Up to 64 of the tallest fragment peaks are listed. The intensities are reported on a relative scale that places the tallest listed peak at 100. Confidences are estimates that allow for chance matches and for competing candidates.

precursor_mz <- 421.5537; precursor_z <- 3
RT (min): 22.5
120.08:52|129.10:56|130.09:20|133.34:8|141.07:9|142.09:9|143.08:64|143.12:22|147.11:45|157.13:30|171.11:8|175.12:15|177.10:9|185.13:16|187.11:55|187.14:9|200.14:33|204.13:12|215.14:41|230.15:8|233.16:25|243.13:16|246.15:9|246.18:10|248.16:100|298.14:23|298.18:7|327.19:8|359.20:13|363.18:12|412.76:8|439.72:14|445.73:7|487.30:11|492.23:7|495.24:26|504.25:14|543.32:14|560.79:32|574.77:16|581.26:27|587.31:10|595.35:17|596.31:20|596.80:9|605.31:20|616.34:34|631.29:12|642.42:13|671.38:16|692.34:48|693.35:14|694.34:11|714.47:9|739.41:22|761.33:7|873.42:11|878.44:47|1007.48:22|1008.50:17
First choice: AALEK[Carboxymethyl]SLEDTK
Chance of being right: 0.75
Neutral mass: 1261.639 Da
Assigned peaks: 129.10 (y(1)-H2O) | 130.09 (y(1)-NH3) | 143.08 (b(2)) | 147.11 (y(1)) | 230.15 (y(2)-H2O) | 248.16 (y(2)) | 363.18 (y(3)) | 439.72 (y(7)^2) | 492.23 (y(4)) | 495.24 (y(8)-H2O^2) | 504.25 (y(8)^2) | 560.79 (y(9)^2) | 587.31 (y(5)-H2O) | 596.31 (y(10)^2) | 605.31 (y(5)) | 692.34 (y(6)) | 878.44 (y(7)) | 1007.48 (y(8))

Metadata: organism=Caenorhabditis elegans. Sample details: material: embryos; treatment: heat stress (26 °C); extract: GFP-Trap immunoprecipitation. The peptides come from proteins digested with trypsin. Spectra from Orbitrap Exploris 480, fragmentation method HCD.